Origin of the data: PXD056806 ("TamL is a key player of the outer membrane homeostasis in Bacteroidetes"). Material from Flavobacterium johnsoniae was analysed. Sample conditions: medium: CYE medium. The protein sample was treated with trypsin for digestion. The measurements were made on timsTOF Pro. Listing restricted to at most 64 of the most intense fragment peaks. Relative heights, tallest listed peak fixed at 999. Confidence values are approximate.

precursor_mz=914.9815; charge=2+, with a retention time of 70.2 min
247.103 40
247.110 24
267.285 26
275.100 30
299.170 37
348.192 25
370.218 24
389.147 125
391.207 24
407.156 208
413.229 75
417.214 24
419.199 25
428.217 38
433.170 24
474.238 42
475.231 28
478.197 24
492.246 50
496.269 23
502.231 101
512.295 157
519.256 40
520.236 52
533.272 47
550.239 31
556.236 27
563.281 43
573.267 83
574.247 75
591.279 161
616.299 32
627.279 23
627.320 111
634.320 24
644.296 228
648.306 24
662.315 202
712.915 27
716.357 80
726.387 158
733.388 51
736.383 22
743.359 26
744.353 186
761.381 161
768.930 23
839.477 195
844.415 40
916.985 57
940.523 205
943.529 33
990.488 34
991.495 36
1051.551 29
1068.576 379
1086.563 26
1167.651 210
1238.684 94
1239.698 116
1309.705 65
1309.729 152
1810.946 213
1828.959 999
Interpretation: EYNLAAVQTIVDVHTR, 0.99
Precursor error: +0.3 ppm | Intensity explained: 80% | Bonds covered: 12 of 15 | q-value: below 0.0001 | Measured neutral mass: 1827.948 Da | Order taken from the database: E1-Y2, H14-R16
Peak assignments:
247.103 40 unknown
247.110 24 unknown
267.285 26 unknown
275.100 30 b2-18
299.170 37 internal-NLA
348.192 25 unknown
370.218 24 unknown
389.147 125 b3-18
391.207 24 unknown
407.156 208 b3
413.229 75 y3
417.214 24 unknown
419.199 25 unknown
428.217 38 unknown
433.170 24 unknown
474.238 42 unknown
475.231 28 unknown
478.197 24 unknown
492.246 50 a4
496.269 23 unknown
502.231 101 b4-18
512.295 157 y4
519.256 40 unknown
520.236 52 b4
533.272 47 unknown
550.239 31 unknown
556.236 27 unknown
563.281 43 a5
573.267 83 b5-18
574.247 75 b5-17
591.279 161 b5
616.299 32 unknown
627.279 23 unknown
627.320 111 y5
634.320 24 a6
644.296 228 b6-18
648.306 24 unknown
662.315 202 b6
712.915 27 unknown
716.357 80 unknown
726.387 158 y6
733.388 51 a7
736.383 22 unknown
743.359 26 unknown
744.353 186 b7-17
761.381 161 b7
768.930 23 y14^2
839.477 195 y7
844.415 40 unknown
916.985 57 unknown
940.523 205 y8
943.529 33 unknown
990.488 34 b9
991.495 36 b9 13C
1051.551 29 y9-17
1068.576 379 y9
1086.563 26 b10-17
1167.651 210 y10
1238.684 94 y11
1239.698 116 y11 13C
1309.705 65 unknown
1309.729 152 y12
1810.946 213 unknown
1828.959 999 p